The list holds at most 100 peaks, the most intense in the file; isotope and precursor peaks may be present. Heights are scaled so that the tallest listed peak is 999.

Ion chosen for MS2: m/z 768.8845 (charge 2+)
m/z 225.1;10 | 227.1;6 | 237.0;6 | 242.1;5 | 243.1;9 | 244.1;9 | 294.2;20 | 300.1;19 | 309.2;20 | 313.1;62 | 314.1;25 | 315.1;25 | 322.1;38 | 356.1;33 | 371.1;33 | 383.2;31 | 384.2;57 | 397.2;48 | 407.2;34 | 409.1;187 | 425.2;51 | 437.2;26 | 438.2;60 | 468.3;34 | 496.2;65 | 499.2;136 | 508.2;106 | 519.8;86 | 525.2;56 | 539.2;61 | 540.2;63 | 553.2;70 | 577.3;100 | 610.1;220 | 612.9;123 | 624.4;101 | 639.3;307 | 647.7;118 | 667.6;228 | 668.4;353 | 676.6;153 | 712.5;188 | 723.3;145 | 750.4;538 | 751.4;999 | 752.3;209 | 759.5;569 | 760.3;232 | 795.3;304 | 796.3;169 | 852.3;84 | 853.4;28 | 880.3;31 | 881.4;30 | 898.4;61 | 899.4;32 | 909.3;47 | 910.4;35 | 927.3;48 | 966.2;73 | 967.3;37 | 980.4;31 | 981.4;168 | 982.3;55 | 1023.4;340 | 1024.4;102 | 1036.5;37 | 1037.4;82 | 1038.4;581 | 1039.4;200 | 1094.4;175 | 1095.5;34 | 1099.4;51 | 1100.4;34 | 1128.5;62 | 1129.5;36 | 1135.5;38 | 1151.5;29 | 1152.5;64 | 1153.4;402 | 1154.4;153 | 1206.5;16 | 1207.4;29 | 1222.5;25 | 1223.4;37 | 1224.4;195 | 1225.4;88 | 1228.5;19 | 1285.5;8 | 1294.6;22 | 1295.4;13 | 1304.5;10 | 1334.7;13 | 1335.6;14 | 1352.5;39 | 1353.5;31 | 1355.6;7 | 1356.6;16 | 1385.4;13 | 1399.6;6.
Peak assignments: 438.2 [y4] | 610.1 [y6] | 723.3 [y7] | 852.3 [y8] | 1023.4 [y10] | 1094.4 [y11] | 1207.4 [y12] | 1294.6 [y13] | 647.7 [y13^2+] | 927.3 [b9] | 1099.4 [b11] | 1285.5 [b13] | 425.2 [b4-18] | 496.2 [b5-18] | 909.3 [b9-18] | 759.5 [prec-18^2+] | 853.4 [y8 13C] | 1024.4 [y10 13C] | 1095.5 [y11 13C] | 1100.4 [b11 13C] | 1295.4 [y13 13C]
Rank 1: ELSLAGNELGDEGAR[Label:13C(6)]
Match confidence: 99%
Calculated monoisotopic mass: 1535.7523 Da; Precursor mass error: +1.4 ppm; Intensity explained: 22%; Bond coverage: 9 of 14; From protein: Ribonuclease inhibitor (RNH1, P13489); Order not fixed by the main ion series: E1-L2, G6-N7, G10-D11, E12-G13, A14-R15

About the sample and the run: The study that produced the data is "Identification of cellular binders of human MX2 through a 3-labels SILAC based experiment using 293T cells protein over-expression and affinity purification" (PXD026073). Sample source (organism): Homo sapiens. SILAC-labelled 293T cells transfected with tagged constructs; streptavidin affinity purification; pooled samples on SDS-PAGE, in-gel trypsin digestion; nanoLC C18 reversed phase, Orbitrap Velos Pro, data-dependent Top20 CID. Conditions of this sample: strain: 293T; material: cell lysate; extract: streptavidin affinity purification. The peptides result from digestion with trypsin. Measurements were performed with LTQ Orbitrap Velos as the instrument. Fragment m/z values are accurate only to about 0.5.